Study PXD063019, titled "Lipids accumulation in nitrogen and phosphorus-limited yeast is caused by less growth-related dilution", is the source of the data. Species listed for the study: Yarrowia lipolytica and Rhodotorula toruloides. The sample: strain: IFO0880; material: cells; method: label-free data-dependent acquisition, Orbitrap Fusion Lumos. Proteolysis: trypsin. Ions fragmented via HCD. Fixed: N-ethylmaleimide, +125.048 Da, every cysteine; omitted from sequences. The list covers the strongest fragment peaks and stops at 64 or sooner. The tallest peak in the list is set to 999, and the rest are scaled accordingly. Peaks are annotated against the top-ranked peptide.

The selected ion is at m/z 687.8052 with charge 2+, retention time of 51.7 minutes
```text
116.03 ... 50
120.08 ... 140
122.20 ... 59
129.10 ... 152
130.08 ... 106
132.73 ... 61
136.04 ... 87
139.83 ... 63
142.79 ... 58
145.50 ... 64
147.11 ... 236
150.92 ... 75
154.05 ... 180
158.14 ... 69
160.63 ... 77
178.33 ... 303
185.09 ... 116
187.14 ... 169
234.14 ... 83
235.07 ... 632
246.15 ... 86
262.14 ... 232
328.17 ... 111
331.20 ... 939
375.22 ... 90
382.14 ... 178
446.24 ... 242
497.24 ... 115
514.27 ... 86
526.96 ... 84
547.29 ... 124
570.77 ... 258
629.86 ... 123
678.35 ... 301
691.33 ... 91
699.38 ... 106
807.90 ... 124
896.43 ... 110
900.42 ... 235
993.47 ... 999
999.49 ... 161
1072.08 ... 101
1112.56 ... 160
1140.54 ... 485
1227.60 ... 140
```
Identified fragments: 120.08 = immonium F, 129.10 = y1-H2O, 130.08 = y1-NH3, 147.11 = y1, 235.07 = b2, 382.14 = b3, 446.24 = y4, 497.24 = y9++, 547.29 = y5, 570.77 = y10++, 896.43 = y8, 993.47 = y9, 1140.54 = y10
Call: SM(+15.99)FPDYATPAMK
Confidence: 0.99
Mods: oxidation on M2 | Formula: C61H91N13O19S2 | Share of listed intensity explained: 45% | Backbone bonds with an ion: 6 of 11 | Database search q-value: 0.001